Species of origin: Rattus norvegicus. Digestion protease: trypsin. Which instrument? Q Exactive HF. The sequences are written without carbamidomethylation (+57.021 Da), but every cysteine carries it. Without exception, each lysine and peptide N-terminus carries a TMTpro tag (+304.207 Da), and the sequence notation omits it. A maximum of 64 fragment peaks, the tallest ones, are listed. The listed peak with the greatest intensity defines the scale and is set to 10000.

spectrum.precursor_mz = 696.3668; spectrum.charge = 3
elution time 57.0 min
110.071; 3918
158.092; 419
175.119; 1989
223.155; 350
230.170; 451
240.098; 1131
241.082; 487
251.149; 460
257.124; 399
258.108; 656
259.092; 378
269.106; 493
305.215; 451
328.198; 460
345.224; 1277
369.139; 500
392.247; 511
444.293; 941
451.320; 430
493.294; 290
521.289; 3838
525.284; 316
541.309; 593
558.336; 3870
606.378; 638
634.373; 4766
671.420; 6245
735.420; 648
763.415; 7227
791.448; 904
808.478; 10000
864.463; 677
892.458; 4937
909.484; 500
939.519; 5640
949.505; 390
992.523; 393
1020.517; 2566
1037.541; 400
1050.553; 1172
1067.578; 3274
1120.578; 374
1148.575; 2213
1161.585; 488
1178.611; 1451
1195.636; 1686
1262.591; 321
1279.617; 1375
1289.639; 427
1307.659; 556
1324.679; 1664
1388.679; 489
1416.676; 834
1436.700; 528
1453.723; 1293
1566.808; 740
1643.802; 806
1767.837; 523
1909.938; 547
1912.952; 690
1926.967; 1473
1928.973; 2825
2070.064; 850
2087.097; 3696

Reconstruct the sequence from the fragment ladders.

The 3+ precursor at m/z 696.3668 corresponds to a neutral mass of 2086.079 Da.

The y ladder begins at 19.018 (water plus a proton) and is read from the C-terminus:
y1 175.119: +156.101 = R
y3 345.224: +170.105 = a gap (could be A + V, or G + L/I, in either order)
y4 444.293: +99.069 = V
y5 558.336: +114.043 = N
y6 671.420: +113.084 = L/I
y7 808.478: +137.058 = H
y8 939.519: +131.041 = M
y9 1067.578: +128.059 = Q
y10 1195.636: +128.058 = Q
y11 1324.679: +129.043 = E
y12 1453.723: +129.044 = E
y13 1566.808: +113.085 = L/I
Remaining mass between the last y ion and MH+: 520.28 = a gap (could be D + T, or E + S, after taking off the terminal +304.21, in either order)

b ladder, starting at 1.007 for a proton, read from the N-terminus:
b1 392.247: +391.240 = S with the terminal +304.21
b2 521.289: +129.042 = E
b3 634.373: +113.084 = L/I
b4 763.415: +129.042 = E
b5 892.458: +129.043 = E
b6 1020.517: +128.059 = Q
b7 1148.575: +128.058 = Q
b8 1279.617: +131.042 = M
b9 1416.676: +137.059 = H
b11 1643.802: +227.126 = a gap (could be A + R, or L/I + N, or Q + V, in either order)

So far the sequence reads SELEEQQMHLNV{170.105}R, with masses in place of the unread parts. Leu and Ile weigh the same, so both are written L.

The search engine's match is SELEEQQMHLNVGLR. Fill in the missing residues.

GL accounts for the 170.105 gap (calc. 170.106).
The peptide's calculated mass is 2086.080 Da.

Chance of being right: 99%
Peak assignments:
110.071 immonium H
158.092 y1-NH3
175.119 y1
223.155 int. HL-CO
240.098 int. EQ-H2O
241.082 int. EE-H2O
251.149 int. HL
257.124 int. QQ
258.108 int. EQ
259.092 int. EE
269.106 int. MH
305.215 cleaved tag
328.198 y3-NH3
345.224 y3
392.247 b1
444.293 y4
493.294 a2
521.289 b2
541.309 y5-NH3
558.336 y5
606.378 a3
634.373 b3
671.420 y6
735.420 a4
763.415 b4
791.448 y7-NH3
808.478 y7
864.463 a5
892.458 b5
939.519 y8
992.523 a6
1020.517 b6
1050.553 y9-NH3
1067.578 y9
1120.578 a7
1148.575 b7
1178.611 y10-NH3
1195.636 y10
1262.591 b8-NH3
1279.617 b8
1307.659 y11-NH3
1324.679 y11
1388.679 a9
1416.676 b9
1436.700 y12-NH3
1453.723 y12
1566.808 y13
1643.802 b11
2087.097 p